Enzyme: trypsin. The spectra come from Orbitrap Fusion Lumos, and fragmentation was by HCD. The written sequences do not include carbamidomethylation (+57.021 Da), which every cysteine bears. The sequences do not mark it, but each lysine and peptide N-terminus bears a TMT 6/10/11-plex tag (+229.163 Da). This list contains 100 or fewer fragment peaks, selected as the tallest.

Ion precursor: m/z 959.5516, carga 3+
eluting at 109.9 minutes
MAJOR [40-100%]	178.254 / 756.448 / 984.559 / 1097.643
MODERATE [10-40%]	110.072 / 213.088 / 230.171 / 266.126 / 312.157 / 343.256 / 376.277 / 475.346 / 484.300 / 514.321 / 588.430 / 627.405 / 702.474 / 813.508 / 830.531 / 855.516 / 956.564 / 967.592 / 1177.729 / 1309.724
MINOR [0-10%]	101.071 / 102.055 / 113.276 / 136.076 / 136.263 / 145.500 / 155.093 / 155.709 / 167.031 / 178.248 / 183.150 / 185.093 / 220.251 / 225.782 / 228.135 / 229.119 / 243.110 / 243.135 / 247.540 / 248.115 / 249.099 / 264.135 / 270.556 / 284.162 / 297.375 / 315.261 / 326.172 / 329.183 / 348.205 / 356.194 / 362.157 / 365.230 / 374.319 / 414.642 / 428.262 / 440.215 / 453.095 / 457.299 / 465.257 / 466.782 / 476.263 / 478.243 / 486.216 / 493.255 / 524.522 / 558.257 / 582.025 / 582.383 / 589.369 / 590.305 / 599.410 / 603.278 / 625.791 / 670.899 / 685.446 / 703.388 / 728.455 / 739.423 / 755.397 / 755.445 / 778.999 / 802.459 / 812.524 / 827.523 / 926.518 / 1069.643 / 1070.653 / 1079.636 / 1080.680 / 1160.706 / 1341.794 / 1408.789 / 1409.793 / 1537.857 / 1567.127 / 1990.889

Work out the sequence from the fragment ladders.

A precursor at m/z 959.5516 with charge 3+ means a neutral mass of 2875.633 Da.

Start at 19.018 (water plus a proton) and follow the y series from the C-terminus:
y1 376.277: +357.259 = K(+229.16)
y2 475.346: +99.069 = V
y3 588.430: +113.084 = L/I
y4 702.474: +114.044 = N
y5 830.531: +128.057 = Q
y6 967.592: +137.061 = H
y7 1080.680: +113.088 = L/I
y8 1177.729: +97.049 = P
From: last y ion; to: whole peptide (MH+); difference: 1698.91 = an unassigned stretch

From a start of one proton (1.007), the b ions read from the N-terminal end:
b1 343.256: +342.249 = L/I with the terminal +229.16
b2 457.299: +114.043 = N
b3 514.321: +57.022 = G
b4 627.405: +113.084 = L/I
b5 756.448: +129.043 = E
b6 855.516: +99.068 = V
b7 984.559: +129.043 = E
b8 1097.643: +113.084 = L/I
b10 1309.724: +212.081 = a gap consistent with D + P
b11 1408.789: +99.065 = V

Given the precursor mass, the b ion at 1408.789 and the y ion at 1177.729 break bonds that are 291.13 apart: a gap consistent with Q + Y

Sequence with mass gaps: LNGLEVEL(212.081 Da)V(291.13 Da)PLHQNLVK. L is written for L/I.

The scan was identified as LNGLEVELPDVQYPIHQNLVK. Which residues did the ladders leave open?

212.081 Da is PD, whose residues add up to 212.080.
291.13 Da is QY, whose residues add up to 291.122.
Peptide mass: 2875.621 Da (calculated).

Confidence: 99%
Peak labels: 101.071 imm. Q, 102.055 imm. E, 110.072 imm. H, 136.076 imm. Y, 185.093 internal PD-CO, 213.088 internal PD, 228.135 internal VQ, 229.119 internal EV, 230.171 tag ion, 243.110 internal QN, 243.135 internal LE, 266.126 internal HQ, 312.157 internal PDV, 315.261 a1, 326.172 internal LPD, 343.256 b1, 348.205 internal PIH, 356.194 internal QNL, 376.277 y1, 440.215 internal PDVQ, 457.299 b2, 475.346 y2, 476.263 internal PIHQ, 484.300 y6^2+, 493.255 internal IHQN, 514.321 b3, 588.430 y3, 589.369 y8^2+, 590.305 internal PIHQN, 599.410 a4, 603.278 internal PDVQY, 627.405 b4, 670.899 y9^2+, 685.446 y4-NH3, 702.474 y4, 703.388 internal PIHQNL, 728.455 a5, 739.423 b5-NH3, 756.448 b5, 813.508 y5-NH3, 827.523 a6, 830.531 y5, 855.516 b6, 956.564 a7, 967.592 y6, 984.559 b7, 1069.643 a8, 1070.653 a8 isotope, 1079.636 b8-H2O, 1080.680 y7, 1097.643 b8, 1160.706 y8-NH3, 1177.729 y8, 1309.724 b10, 1408.789 b11, 1409.793 b11 isotope